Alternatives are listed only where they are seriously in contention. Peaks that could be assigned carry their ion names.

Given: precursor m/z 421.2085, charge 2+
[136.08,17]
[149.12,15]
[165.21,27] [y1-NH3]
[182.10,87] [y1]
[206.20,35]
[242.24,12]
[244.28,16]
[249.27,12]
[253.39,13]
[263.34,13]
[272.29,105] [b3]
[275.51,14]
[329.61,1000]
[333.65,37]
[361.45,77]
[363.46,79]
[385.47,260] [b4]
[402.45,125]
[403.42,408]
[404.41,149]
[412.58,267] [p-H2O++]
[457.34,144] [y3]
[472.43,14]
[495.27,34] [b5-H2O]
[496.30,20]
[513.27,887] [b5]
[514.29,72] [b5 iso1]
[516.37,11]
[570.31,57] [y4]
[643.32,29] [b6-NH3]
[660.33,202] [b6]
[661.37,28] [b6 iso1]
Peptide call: DGVLQFY 98%
Modified residues: none
Formula: C40H56N8O12
Matched intensity: 52%
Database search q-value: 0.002
Protein: NAD(P)H-quinone oxidoreductase chain 5 (ndhF, Q55429)
Position in protein: 467-473
Protein's organism: Synechocystis sp.
Neutral mass: 840.402 Da
Residues whose order the peaks leave open: D1-V3

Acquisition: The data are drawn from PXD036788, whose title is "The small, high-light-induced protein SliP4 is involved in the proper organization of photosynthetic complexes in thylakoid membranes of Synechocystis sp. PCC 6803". The sample comes from Synechocystis sp. PCC 6803. The sample was digested using trypsin. The measurements were made on LTQ Orbitrap Velos. MS2 resolution: low (0.5 m/z tolerance).